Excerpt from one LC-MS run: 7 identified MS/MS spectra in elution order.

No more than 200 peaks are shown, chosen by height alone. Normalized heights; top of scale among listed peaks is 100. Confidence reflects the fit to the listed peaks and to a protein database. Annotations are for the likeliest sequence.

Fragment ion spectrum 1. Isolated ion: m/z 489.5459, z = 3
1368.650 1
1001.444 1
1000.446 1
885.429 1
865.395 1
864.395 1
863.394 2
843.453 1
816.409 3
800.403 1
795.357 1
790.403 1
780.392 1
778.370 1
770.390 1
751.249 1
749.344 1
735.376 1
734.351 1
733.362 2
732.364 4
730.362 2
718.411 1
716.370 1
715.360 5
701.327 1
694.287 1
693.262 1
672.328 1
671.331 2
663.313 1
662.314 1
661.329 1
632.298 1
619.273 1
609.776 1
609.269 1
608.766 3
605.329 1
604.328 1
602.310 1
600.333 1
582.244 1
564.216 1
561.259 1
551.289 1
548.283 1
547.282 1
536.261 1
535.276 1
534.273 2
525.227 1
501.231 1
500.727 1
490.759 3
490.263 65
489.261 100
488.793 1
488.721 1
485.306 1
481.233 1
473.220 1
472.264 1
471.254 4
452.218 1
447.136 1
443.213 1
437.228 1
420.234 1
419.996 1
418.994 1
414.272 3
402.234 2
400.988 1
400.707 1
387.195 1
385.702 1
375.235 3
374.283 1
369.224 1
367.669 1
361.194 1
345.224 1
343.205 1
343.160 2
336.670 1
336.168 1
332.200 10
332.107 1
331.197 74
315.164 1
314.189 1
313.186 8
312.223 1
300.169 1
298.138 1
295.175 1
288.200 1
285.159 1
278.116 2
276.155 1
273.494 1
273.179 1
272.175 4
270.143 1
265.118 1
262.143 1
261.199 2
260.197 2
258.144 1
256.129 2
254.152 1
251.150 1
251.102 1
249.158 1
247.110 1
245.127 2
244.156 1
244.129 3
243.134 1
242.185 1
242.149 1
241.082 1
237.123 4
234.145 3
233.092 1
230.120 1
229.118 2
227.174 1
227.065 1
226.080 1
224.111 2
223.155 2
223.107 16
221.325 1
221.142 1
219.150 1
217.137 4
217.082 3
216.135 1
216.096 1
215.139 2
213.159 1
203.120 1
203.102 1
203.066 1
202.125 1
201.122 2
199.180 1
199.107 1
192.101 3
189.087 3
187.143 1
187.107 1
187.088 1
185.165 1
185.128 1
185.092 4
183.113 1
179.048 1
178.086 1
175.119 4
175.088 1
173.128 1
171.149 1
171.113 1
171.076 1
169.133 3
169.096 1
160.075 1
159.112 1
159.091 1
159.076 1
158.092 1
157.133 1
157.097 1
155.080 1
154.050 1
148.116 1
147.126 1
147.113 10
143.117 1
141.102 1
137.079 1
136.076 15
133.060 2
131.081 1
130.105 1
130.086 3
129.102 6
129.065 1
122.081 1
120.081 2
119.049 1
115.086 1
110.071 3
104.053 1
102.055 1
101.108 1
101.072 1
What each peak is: 101.108 -> imm(K) | 102.055 -> imm(E) | 110.071 -> imm(H) | 129.102 -> y1-H2O | 130.086 -> y1-NH3 | 130.105 -> y1-H2O 13C | 136.076 -> imm(Y) | 137.079 -> imm(Y) 13C | 147.113 -> y1 | 148.116 -> y1 13C | 223.107 -> a2 | 224.111 -> a2 13C | 233.092 -> b2-H2O | 242.185 -> y2-H2O | 251.102 -> b2 | 260.197 -> y2 | 332.107 -> internal SED | 336.168 -> y5^2 | 336.670 -> y5^2 13C | 385.702 -> y6^2 | 420.234 -> y3 | 443.213 -> y7^2 | 447.136 -> internal SEDD | 500.727 -> y8^2 | 501.231 -> y8^2 13C | 525.227 -> internal HNC(cam)I | 534.273 -> y4 | 535.276 -> y4 13C | 608.766 -> y10^2 | 609.269 -> y10^2 13C | 609.776 -> y10^2 13C2 | 671.331 -> y5 | 672.328 -> y5 13C | 770.390 -> y6 | 885.429 -> y7 | 1000.446 -> y8 | 1001.444 -> y8 13C
ID: SYSEDDVHNC(cam)IK (99%)
Stretches of unproven order: S1-Y2, S3-E4

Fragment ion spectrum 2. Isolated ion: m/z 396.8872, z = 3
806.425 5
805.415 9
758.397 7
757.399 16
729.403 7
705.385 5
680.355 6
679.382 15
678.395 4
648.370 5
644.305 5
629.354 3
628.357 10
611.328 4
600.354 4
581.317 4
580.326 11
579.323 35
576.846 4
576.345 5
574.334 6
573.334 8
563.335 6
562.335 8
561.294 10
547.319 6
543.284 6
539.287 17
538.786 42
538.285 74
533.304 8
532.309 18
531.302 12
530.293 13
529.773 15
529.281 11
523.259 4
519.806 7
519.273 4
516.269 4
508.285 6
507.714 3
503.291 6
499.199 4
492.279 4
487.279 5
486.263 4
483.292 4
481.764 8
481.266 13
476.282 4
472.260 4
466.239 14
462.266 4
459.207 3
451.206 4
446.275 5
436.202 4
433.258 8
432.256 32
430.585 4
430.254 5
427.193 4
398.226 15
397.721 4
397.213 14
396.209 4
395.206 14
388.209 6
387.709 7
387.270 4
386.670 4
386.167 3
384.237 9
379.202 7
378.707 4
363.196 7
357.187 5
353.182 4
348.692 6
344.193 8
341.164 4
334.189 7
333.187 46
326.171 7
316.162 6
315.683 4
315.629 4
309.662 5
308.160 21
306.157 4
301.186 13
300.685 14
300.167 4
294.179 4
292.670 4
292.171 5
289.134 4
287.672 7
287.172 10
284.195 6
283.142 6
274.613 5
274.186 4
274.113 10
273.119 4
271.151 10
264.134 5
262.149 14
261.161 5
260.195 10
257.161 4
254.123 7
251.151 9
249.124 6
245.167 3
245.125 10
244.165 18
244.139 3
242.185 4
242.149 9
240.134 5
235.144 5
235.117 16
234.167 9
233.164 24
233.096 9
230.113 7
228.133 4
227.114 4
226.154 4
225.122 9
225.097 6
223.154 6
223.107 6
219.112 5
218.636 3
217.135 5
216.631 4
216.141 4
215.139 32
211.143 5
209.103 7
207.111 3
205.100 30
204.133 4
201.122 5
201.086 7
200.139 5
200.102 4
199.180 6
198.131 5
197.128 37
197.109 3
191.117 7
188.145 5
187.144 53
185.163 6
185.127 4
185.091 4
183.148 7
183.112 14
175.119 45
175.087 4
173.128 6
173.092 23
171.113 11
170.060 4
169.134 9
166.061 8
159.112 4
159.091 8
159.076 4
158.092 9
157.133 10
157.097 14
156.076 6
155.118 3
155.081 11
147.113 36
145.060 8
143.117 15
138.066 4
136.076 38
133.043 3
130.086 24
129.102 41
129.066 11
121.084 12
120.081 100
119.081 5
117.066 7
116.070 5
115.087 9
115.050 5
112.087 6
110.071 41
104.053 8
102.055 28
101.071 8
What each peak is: 102.055 -> imm(E) | 112.087 -> imm(R-NH3) | 120.081 -> imm(F) | 121.084 -> imm(F) 13C | 158.092 -> y1-NH3 | 175.119 -> y1 | 200.139 -> a2 | 216.631 -> y4^2 | 228.133 -> b2 | 244.139 -> y2-H2O | 245.125 -> y2-NH3 | 262.149 -> y2 | 316.162 -> y3-NH3 | 333.187 -> y3 | 334.189 -> y3 13C | 379.202 -> b6^2 | 384.237 -> b3 | 432.256 -> y4 | 433.258 -> y4 13C | 472.260 -> y8-H2O^2 | 481.266 -> y8^2 | 481.764 -> y8^2 13C | 529.281 -> y9-H2O^2 | 529.773 -> y9-NH3^2 | 538.285 -> y9^2 | 538.786 -> y9^2 13C | 539.287 -> y9^2 13C2 | 543.284 -> y5-H2O | 561.294 -> y5 | 611.328 -> b5-NH3 | 628.357 -> b5 | 729.403 -> a6 | 757.399 -> b6 | 758.397 -> b6 13C | 805.415 -> y7 | 806.425 -> y7 13C
ID: LNRPFEVASR (99%)
Stretches of unproven order: P4-F5

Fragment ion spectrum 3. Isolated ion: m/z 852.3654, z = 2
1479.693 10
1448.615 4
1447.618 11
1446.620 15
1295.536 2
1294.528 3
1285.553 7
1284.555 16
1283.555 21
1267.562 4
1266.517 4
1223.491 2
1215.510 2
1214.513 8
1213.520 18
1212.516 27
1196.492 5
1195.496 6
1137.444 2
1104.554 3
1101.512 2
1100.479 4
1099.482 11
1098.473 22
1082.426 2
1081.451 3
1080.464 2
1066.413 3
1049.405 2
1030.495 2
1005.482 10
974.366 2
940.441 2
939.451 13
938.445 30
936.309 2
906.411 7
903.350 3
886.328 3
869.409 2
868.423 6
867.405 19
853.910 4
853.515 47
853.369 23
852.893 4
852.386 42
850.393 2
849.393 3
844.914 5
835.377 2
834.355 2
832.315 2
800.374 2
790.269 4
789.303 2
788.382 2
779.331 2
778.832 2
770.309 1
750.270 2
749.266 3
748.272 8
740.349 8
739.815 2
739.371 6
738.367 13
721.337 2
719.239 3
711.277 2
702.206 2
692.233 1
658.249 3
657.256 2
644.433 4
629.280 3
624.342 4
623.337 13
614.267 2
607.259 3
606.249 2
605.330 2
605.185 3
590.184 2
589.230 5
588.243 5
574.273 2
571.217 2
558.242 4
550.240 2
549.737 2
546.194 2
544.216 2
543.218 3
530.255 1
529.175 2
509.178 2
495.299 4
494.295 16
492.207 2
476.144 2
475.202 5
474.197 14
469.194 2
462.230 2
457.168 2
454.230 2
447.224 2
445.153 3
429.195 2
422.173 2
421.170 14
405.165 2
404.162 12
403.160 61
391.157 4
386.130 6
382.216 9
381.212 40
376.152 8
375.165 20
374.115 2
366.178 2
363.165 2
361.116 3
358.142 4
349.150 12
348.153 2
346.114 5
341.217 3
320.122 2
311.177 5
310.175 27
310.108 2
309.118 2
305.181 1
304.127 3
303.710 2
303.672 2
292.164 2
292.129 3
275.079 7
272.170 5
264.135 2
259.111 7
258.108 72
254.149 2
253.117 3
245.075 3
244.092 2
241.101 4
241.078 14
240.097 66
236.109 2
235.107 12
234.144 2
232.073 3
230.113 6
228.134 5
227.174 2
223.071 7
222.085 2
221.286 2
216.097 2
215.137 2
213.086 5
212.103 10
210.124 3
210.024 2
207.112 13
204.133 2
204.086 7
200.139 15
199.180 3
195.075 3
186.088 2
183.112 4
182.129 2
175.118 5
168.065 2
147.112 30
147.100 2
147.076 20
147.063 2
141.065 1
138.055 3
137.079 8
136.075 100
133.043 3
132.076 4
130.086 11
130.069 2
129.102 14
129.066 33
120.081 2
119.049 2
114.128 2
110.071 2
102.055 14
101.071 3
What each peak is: 101.071 -> imm(Q) | 102.055 -> a1 | 129.102 -> y1-H2O | 130.086 -> y1-NH3 | 133.043 -> imm(C(cam)) | 136.075 -> imm(Y) | 137.079 -> imm(Y) 13C | 147.112 -> y1 | 186.088 -> internal AN | 207.112 -> internal YA-CO | 230.113 -> a2 | 232.073 -> internal C(cam)A | 235.107 -> internal YA | 236.109 -> internal YA 13C | 240.097 -> b2-H2O | 241.078 -> b2-NH3 | 241.101 -> b2-H2O 13C | 245.075 -> internal ED | 258.108 -> b2 | 259.111 -> b2 13C | 264.135 -> internal QY-CO | 275.079 -> internal NC(cam) | 292.129 -> internal QY | 292.164 -> y2-H2O | 310.175 -> y2 | 311.177 -> y2 13C | 346.114 -> internal ANC(cam) | 349.150 -> internal YAN | 361.116 -> internal C(cam)AE | 363.165 -> internal QYA | 381.212 -> y3 | 382.216 -> y3 13C | 403.160 -> b3-H2O | 404.162 -> b3-H2O 13C | 405.165 -> b3-H2O 13C2 | 421.170 -> b3 | 422.173 -> b3 13C | 429.195 -> internal DEIA | 445.153 -> internal AEDE | 474.197 -> b4-H2O | 475.202 -> b4-H2O 13C | 476.144 -> internal C(cam)AED | 492.207 -> b4 | 494.295 -> y4 | 495.299 -> y4 13C | 509.178 -> internal YANC(cam) | 549.737 -> y9^2 | 550.240 -> y9^2 13C | 588.243 -> b5-H2O | 589.230 -> b5-NH3 | 605.330 -> y5-H2O | 606.249 -> b5 | 623.337 -> y5 | 624.342 -> y5 13C | 721.337 -> y6-NH3 | 738.367 -> y6 | 739.371 -> y6 13C | 748.272 -> b6-H2O | 778.832 -> y13-H2O^2 | 779.331 -> y13-NH3^2 | 849.393 -> y7-H2O | 850.393 -> y7-H2O 13C | 867.405 -> y7 | 938.445 -> y8 | 939.451 -> y8 13C | 1080.464 -> y9-H2O | 1081.451 -> y9-NH3 | 1098.473 -> y9 | 1099.482 -> y9 13C | 1100.479 -> y9 13C2 | 1195.496 -> y10-NH3 | 1196.492 -> y10-NH3 13C | 1212.516 -> y10 | 1213.520 -> y10 13C | 1214.513 -> y10 13C2 | 1215.510 -> y10 13C3 | 1266.517 -> y11-NH3 | 1283.555 -> y11 | 1284.555 -> y11 13C | 1285.553 -> y11 13C2 | 1446.620 -> y12 | 1447.618 -> y12 13C | 1448.615 -> y12 13C2
ID: EQYANC(cam)AEDEIAYK (99%)
Stretches of unproven order: E1-Q2

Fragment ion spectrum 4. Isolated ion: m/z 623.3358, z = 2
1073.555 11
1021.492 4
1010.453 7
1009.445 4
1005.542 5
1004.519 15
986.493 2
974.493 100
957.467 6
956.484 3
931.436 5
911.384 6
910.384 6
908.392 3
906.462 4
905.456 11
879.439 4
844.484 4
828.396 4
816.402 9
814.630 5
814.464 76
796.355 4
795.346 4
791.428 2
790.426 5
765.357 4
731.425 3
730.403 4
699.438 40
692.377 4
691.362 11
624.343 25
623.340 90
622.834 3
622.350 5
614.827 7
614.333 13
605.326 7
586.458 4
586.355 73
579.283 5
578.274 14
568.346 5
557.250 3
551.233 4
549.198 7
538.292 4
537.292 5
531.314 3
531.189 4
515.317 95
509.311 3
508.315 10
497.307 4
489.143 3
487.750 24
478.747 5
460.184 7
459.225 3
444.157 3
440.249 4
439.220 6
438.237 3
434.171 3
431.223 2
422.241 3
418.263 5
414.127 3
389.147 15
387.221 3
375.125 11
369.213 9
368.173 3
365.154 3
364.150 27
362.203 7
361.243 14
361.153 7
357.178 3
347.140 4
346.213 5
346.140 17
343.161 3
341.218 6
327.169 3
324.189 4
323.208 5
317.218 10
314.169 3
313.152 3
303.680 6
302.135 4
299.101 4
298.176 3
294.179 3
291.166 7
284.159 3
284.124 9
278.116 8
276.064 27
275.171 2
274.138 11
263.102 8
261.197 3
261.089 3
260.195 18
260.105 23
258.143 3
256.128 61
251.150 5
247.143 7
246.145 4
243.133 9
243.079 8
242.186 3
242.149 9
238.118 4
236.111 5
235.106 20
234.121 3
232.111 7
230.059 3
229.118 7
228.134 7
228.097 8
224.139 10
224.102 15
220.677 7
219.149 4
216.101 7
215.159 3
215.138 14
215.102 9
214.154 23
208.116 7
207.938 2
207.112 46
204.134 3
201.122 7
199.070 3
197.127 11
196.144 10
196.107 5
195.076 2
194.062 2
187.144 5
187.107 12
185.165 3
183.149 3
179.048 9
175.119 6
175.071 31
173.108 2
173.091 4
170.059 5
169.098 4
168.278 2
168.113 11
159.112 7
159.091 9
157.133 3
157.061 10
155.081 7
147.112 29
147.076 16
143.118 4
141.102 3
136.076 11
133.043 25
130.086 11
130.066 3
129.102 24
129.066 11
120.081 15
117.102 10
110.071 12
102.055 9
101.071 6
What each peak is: 101.071 -> a1 | 102.055 -> imm(E) | 129.102 -> y1-H2O | 130.086 -> y1-NH3 | 147.112 -> y1 | 214.154 -> a2 | 215.159 -> a2 13C | 224.139 -> b2-H2O | 242.149 -> b2 | 258.143 -> y2-NH3 | 275.171 -> y2 | 323.208 -> b3-H2O | 324.189 -> b3-NH3 | 341.218 -> b3 | 362.203 -> y3 | 438.237 -> b4-H2O | 439.220 -> b4-NH3 | 578.274 -> y5 | 579.283 -> y5 13C | 614.333 -> precursor-H2O^2 | 614.827 -> precursor-NH3^2 | 623.340 -> precursor^2 | 691.362 -> y6 | 790.426 -> y7 | 791.428 -> y7 13C | 905.456 -> y8 | 906.462 -> y8 13C | 1004.519 -> y9
ID: QIVDVISESQK (90%)
Taxon: Arabidopsis thaliana; Stretches of unproven order: Q1-I2, S7-E8
Probable second peptide in the scan: SSVC(cam)DIAPTGLK (2+, m/z 624.32): 175.071 -> b2 | 260.195 -> y2 | 274.138 -> b3 | 317.218 -> y3 | 418.263 -> y4 | 434.171 -> b4 | 515.317 -> y5 | 549.198 -> b5 | 586.355 -> y6 | 699.438 -> y7 | 814.464 -> y8 | 974.493 -> y9

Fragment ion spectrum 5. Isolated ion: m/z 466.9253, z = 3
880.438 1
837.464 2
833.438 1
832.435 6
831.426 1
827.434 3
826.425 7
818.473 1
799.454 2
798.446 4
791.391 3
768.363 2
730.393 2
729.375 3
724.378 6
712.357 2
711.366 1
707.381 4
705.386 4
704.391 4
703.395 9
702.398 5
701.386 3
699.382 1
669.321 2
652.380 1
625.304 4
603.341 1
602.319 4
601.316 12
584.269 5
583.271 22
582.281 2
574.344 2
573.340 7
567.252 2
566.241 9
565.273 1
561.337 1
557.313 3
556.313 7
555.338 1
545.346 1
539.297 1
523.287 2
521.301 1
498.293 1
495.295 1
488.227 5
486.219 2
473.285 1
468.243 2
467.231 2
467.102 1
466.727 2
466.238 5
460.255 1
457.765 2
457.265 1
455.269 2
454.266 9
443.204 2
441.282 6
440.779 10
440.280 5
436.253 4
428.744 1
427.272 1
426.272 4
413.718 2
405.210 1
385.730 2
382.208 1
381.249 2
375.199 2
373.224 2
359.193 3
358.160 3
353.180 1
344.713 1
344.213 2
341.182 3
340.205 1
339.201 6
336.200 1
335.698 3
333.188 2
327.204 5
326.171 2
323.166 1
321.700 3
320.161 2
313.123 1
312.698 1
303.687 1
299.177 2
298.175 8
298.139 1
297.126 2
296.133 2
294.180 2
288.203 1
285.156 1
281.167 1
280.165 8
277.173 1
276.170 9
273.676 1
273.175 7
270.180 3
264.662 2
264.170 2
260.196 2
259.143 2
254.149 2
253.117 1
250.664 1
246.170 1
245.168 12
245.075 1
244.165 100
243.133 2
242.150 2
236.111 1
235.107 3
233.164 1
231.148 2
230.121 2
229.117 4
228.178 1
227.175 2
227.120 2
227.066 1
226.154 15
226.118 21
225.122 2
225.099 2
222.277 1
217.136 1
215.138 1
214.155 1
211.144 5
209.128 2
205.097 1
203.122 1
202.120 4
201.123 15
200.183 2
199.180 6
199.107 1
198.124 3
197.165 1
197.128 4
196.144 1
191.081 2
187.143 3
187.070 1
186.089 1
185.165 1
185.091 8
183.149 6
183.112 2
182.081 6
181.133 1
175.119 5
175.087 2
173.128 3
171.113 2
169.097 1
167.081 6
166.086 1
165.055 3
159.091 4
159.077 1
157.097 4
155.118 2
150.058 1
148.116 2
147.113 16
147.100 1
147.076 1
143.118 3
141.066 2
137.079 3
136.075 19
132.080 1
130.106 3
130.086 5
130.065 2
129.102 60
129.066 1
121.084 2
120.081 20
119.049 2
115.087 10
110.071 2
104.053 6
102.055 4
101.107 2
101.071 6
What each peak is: 101.071 -> imm(Q) | 101.107 -> imm(K) | 102.055 -> imm(E) | 120.081 -> imm(F) | 121.084 -> imm(F) 13C | 129.102 -> y1-H2O | 130.086 -> y1-NH3 | 130.106 -> y1-H2O 13C | 147.113 -> y1 | 148.116 -> y1 13C | 226.154 -> y2-H2O | 244.165 -> y2 | 245.168 -> y2 13C | 246.170 -> y2 13C2 | 259.143 -> b2-NH3 | 276.170 -> b2 | 277.173 -> b2 13C | 280.165 -> internal PSL-H2O | 281.167 -> internal PSL-H2O 13C | 298.175 -> internal PSL | 299.177 -> internal PSL 13C | 335.698 -> b6^2 | 336.200 -> b6^2 13C | 339.201 -> internal LPQ | 340.205 -> internal LPQ 13C | 341.182 -> y3-H2O | 358.160 -> internal IED | 359.193 -> y3 | 373.224 -> b3 | 405.210 -> y7-NH3^2 | 413.718 -> y7^2 | 426.272 -> internal KPSL | 427.272 -> internal KPSL 13C | 460.255 -> b4 | 468.243 -> internal PQIE | 486.219 -> internal QIED | 488.227 -> y4 | 523.287 -> internal PSLPQ | 545.346 -> a5 | 556.313 -> b5-NH3 | 557.313 -> b5-NH3 13C | 573.340 -> b5 | 574.344 -> b5 13C | 583.271 -> internal PQIED | 584.269 -> internal PQIED 13C | 601.316 -> y5 | 602.319 -> y5 13C | 652.380 -> b6-H2O | 711.366 -> y6-H2O | 712.357 -> y6-NH3 | 729.375 -> y6 | 798.446 -> b7 | 799.454 -> b7 13C | 826.425 -> y7 | 827.434 -> y7 13C
ID: FKPSLPQIEDPK (99%)
Stretches of unproven order: F1-K2

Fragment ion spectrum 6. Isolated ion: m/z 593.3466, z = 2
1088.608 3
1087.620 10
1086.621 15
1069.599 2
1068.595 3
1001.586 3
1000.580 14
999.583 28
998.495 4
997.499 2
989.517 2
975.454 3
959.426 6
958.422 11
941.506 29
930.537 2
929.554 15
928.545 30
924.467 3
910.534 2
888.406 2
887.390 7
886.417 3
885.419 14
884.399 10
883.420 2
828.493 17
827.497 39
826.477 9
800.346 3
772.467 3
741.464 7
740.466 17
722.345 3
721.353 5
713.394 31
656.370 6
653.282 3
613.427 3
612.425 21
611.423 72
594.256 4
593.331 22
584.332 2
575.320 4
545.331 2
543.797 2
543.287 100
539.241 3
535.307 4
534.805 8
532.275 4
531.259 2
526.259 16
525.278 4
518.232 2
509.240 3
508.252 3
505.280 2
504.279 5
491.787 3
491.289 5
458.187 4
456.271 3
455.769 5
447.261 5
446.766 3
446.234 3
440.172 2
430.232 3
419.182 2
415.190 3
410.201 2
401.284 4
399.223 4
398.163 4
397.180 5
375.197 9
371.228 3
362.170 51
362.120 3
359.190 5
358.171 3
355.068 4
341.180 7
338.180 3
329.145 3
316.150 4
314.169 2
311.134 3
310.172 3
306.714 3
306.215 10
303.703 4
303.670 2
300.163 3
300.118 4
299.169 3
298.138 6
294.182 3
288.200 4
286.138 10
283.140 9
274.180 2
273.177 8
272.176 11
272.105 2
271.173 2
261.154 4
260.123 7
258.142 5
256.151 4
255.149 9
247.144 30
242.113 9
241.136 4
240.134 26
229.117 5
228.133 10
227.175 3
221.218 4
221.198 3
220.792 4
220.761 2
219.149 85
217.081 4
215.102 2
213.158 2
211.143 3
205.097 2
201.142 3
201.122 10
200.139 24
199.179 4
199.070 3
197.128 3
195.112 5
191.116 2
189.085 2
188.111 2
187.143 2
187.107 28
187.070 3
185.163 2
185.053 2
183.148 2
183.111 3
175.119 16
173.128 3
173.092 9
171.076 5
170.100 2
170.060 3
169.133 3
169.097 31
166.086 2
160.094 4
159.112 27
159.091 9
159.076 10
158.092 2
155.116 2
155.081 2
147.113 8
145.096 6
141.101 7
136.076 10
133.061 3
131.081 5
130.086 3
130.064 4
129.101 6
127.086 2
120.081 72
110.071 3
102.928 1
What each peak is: 158.092 -> y1-NH3 | 159.112 -> a2 | 169.097 -> b2-H2O | 170.100 -> b2-H2O 13C | 175.119 -> y1 | 187.107 -> b2 | 188.111 -> b2 13C | 240.134 -> b3-H2O | 241.136 -> b3-H2O 13C | 242.113 -> internal SAT-H2O | 258.142 -> b3 | 260.123 -> internal SAT | 271.173 -> y2-NH3 | 288.200 -> y2 | 306.215 -> y5^2 | 306.714 -> y5^2 13C | 341.180 -> b4-H2O | 359.190 -> b4 | 401.284 -> y3 | 455.769 -> y8-H2O^2 | 456.271 -> y8-H2O^2 13C | 491.289 -> y9-H2O^2 | 491.787 -> y9-H2O^2 13C | 534.805 -> y10-H2O^2 | 535.307 -> y10-H2O^2 13C | 611.423 -> y5 | 612.425 -> y5 13C | 613.427 -> y5 13C2 | 740.466 -> y6 | 741.464 -> y6 13C | 827.497 -> y7 | 828.493 -> y7 13C | 910.534 -> y8-H2O | 928.545 -> y8 | 929.554 -> y8 13C | 999.583 -> y9 | 1000.580 -> y9 13C | 1001.586 -> y9 13C2 | 1068.595 -> y10-H2O | 1069.599 -> y10-H2O 13C | 1086.621 -> y10 | 1087.620 -> y10 13C
ID: VSATSEPLLLR (99%)
Stretches of unproven order: P7-L8
Probable second peptide in the scan: FVDIGIPANNK (2+, m/z 594.33): 147.113 -> y1 | 247.144 -> b2 | 261.154 -> y2 | 362.170 -> b3 | 375.197 -> y3 | 446.234 -> y4 | 532.275 -> b5 | 543.287 -> y5 | 656.370 -> y6 | 713.394 -> y7 | 826.477 -> y8 | 941.506 -> y9

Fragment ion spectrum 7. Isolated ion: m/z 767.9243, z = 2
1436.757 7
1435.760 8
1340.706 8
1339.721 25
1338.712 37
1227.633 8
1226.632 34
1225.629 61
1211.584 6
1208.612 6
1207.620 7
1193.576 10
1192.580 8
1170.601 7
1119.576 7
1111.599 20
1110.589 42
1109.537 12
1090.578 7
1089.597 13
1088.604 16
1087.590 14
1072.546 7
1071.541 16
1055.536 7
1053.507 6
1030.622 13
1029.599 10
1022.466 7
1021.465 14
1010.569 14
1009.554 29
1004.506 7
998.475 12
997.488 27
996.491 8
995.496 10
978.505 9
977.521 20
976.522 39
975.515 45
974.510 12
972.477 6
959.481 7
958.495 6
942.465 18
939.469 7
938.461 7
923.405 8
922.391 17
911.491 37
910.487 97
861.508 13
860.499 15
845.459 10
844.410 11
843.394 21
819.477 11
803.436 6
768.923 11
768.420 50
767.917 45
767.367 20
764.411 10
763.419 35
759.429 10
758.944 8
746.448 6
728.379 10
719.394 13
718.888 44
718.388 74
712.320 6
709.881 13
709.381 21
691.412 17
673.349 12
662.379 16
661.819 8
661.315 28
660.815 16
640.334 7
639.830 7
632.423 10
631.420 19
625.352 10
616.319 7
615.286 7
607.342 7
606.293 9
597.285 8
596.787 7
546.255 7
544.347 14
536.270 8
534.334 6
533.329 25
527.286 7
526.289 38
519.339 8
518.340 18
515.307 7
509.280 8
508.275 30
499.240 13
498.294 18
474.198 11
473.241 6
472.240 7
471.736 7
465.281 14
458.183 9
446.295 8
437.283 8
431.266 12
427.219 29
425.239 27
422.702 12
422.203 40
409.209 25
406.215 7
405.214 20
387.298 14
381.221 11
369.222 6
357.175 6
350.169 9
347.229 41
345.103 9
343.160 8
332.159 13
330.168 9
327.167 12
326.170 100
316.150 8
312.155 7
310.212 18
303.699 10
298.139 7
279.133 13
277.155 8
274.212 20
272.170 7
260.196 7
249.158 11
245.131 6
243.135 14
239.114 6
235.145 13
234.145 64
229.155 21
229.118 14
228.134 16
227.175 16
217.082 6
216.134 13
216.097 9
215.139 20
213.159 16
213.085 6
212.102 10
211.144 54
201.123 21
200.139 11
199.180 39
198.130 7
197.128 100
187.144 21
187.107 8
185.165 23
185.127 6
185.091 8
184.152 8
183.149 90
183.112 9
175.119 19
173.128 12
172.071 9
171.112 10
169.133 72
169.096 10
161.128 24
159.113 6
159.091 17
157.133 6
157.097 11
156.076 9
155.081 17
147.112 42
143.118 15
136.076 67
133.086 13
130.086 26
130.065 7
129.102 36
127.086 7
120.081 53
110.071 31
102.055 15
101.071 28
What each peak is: 102.055 -> imm(E) | 120.081 -> imm(F) | 129.102 -> y1-H2O | 130.086 -> y1-NH3 | 147.112 -> y1 | 169.133 -> a2 | 197.128 -> b2 | 198.130 -> b2 13C | 216.134 -> y2-H2O | 234.145 -> y2 | 298.139 -> internal DTV-H2O | 310.212 -> b3 | 312.155 -> internal LDT-H2O | 316.150 -> internal DTV | 326.170 -> internal PLD | 330.168 -> internal LDT | 347.229 -> y3 | 425.239 -> b4 | 427.219 -> internal PLDT | 446.295 -> y4 | 498.294 -> a5 | 508.275 -> b5-H2O | 509.280 -> b5-H2O 13C | 526.289 -> b5 | 533.329 -> y5 | 534.334 -> y5 13C | 607.342 -> b6-H2O | 625.352 -> b6 | 709.381 -> y13-H2O^2 | 709.881 -> y13-H2O^2 13C | 718.388 -> y13^2 | 718.888 -> y13^2 13C | 719.394 -> y13^2 13C2 | 763.419 -> y7 | 767.917 -> precursor^2 | 768.420 -> precursor^2 13C | 768.923 -> precursor^2 13C2 | 910.487 -> y8 | 911.491 -> y8 13C | 1009.554 -> y9 | 1071.541 -> b10-H2O | 1072.546 -> b10-H2O 13C | 1170.601 -> b11-H2O | 1207.620 -> y11-H2O | 1225.629 -> y11 | 1226.632 -> y11 13C | 1227.633 -> y11 13C2 | 1338.712 -> y12 | 1339.721 -> y12 13C | 1435.760 -> y13 | 1436.757 -> y13 13C
ID: VPLDTVFTESVLSK (99%)
Stretches of unproven order: T8-E9

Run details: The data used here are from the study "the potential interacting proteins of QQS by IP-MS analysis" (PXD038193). In terms of species, the sample is from Arabidopsis thaliana. Conditions of this sample: material: anthers; time: flower stage 12-15; genotype: QQS overexpression (35S:QQS-Flag); extract: anti-FLAG immunoprecipitation. The peptides come from proteins digested with trypsin. Instrument = LTQ; fragmentation = HCD.